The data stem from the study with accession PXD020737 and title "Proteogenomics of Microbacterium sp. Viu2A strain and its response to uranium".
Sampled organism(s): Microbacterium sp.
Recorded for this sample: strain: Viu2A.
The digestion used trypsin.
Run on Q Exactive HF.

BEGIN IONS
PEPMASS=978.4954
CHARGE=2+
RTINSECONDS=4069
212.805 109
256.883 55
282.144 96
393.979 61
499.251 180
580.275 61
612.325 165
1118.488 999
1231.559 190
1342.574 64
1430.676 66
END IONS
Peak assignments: {"y(10)": 1118.488, "y(11) +L": 1231.559, "y(13) +AQ": 1430.676, "y(12)-NH3": 1342.574, "internal-PTTAQ": 499.251}
Matches:
1) ILPTTAQLPTEDAAEEEK (prob. 60%)
2) anything else (prob. 40%)